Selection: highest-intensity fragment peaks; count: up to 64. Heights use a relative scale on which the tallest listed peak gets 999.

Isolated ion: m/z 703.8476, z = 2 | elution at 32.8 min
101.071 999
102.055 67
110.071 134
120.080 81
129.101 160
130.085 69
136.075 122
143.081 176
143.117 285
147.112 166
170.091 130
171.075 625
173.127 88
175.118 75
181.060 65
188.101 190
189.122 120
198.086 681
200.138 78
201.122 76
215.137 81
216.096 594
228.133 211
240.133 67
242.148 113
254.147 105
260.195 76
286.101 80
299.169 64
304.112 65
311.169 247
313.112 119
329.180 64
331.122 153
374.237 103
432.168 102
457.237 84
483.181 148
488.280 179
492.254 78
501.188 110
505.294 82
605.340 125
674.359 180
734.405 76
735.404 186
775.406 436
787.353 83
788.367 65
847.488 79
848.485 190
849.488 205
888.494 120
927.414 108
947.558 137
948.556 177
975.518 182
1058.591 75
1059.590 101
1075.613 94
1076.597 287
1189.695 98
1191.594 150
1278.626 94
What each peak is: y1+ +K = 147.112, y2+ +L = 260.195, y3+ +N = 374.237, y4+ +N = 488.280, y5+ +W = 674.359, y6+ +T = 775.406, y7+ +I = 888.494, y8+ +S = 975.518, y10+ +DT = 1191.594, y11+ +S = 1278.626, b2+ +(cam)-AS = 216.096, b3+ +D = 331.122, b4+ +T = 432.168, y1-H2O+ = 129.101, y1-NH3+ = 130.085, b2-H2O+ = 198.086, b3-H2O+ = 313.112, b5-H2O+ = 501.188, a1+ = 101.071, a2+ = 188.101, int SI-CO = 173.127, int NL-CO = 200.138, int SI = 201.122, int IT = 215.137, int NL = 228.133, int SDT-H2O = 286.101, int SDT = 304.112
Match: (cam)-ASDTSITWNNLK
Match probability: 85%
Chemical formula: C60H95N17O22 | Mass error: -2.2 ppm | Bonds covered: 11 of 11 | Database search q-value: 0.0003

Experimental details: The digesting enzyme was trypsin. Fragmentation was carried out by HCD, with Q Exactive as the instrument.